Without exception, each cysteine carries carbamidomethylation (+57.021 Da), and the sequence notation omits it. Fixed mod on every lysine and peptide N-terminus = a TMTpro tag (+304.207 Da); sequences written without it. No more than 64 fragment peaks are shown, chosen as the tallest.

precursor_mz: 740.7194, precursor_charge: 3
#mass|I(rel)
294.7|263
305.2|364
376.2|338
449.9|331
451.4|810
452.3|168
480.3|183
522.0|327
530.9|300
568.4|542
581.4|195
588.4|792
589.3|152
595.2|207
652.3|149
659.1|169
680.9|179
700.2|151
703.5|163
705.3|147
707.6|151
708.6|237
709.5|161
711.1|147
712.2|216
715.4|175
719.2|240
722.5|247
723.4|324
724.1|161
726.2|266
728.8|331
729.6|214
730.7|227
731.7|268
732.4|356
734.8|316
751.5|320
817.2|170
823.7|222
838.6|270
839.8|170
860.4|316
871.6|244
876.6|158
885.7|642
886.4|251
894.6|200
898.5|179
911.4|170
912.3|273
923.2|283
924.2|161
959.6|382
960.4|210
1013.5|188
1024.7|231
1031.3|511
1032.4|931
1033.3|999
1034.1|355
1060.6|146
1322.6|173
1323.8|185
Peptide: APEEEVTFDFYHK
Confidence: high, 99%
Modified residues: only the fixed ones
Elemental formula: C91[13C]14H152N18[15N]4O30
Calculated mass: 2219.1396 Da
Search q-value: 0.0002
Taxon: Homo sapiens
Stretches of unproven order: P2-E5
What each peak is:
294.7 y2^2+
376.2 b1
449.9 y4^2+
451.4 y1
452.3 y1 isotope
480.3 b6^2+
522.0 b7-H2O^2+
530.9 b7^2+
588.4 y2
589.3 y2 isotope
680.9 y8^2+
734.8 p-H2O^3+
751.5 y3
817.2 b11^2+
860.4 b5
876.6 b12-H2O^2+
885.7 b12^2+
898.5 y4
923.2 y12^2+
959.6 b6
960.4 b6 isotope
1013.5 y5
1060.6 b7
1322.6 b9

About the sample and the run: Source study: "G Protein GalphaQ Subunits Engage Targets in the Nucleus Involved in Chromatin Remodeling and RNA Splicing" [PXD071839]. The sample was taken from Homo sapiens. Proximity labeling screen to identify signaling partners of the G protein alpha subunit Galphaq in HEK293A cells using TurboID fused to wild-type or constitutively active (Q209L) Galphaq, with a plasma membrane-targeted TurboID-CaaX as a non-specific control, each in triplicate. Biotinylated proteins were captured by streptavidin and quantified by TMT10plex multiplexed LC-MS/MS. Experimental condition: strain: HEK293A; material: cells; extract: streptavidin pulldown of biotinylated proteins; multiplexed conditions: Galphaq(Q209L)-TurboID, Galphaq(wild type)-TurboID, TurboID-CaaX control. Enzyme: trypsin. Fragmentation: CID; instrument: Orbitrap Fusion. Fragment m/z values are accurate only to about 0.5.